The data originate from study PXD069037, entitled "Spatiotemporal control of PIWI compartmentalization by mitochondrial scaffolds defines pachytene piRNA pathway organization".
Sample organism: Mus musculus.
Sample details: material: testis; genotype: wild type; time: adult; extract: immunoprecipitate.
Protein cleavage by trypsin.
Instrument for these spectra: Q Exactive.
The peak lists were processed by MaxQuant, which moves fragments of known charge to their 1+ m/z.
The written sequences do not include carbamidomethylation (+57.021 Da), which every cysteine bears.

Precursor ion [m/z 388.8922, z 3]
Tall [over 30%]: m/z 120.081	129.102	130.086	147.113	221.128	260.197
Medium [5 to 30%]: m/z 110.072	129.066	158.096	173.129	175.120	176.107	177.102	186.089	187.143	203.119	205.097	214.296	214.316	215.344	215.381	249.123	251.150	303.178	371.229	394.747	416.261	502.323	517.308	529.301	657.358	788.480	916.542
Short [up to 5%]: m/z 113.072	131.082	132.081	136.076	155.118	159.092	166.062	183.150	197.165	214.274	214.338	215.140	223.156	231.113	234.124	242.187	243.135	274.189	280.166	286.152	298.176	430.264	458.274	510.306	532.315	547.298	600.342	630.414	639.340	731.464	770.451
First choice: TFGAGTKLELK
Est. probability: 0.90
Alternatives: TFGAGTKLEIK [0.10]
I/L variants: identical fragment masses.
Molecular formula: C53H89N13O16 | Theoretical neutral mass: 1163.6550 Da | Backbone bonds with an ion: 9 of 10 | Specificity: one end was not made by the enzyme | Residues the ladder does not order: L8-E9
Explained peaks (top candidate): 120.08 = Imm-F, 129.07 = internal GA, 129.10 = y1-18, 130.09 = y1-17, 147.11 = y1, 177.10 = internal FG-28, 205.10 = internal FG, 215.14 = internal LE-28, 221.13 = a2, 231.11 = b2-18, 242.19 = y2-18, 243.14 = internal LE, 249.12 = b2, 260.20 = y2, 371.23 = y3-18, 394.75 = y7^2+, 430.26 = y8^2+, 502.32 = y4, 532.32 = y10^2+, 630.41 = y5, 731.46 = y6, 788.48 = y7, 916.54 = y9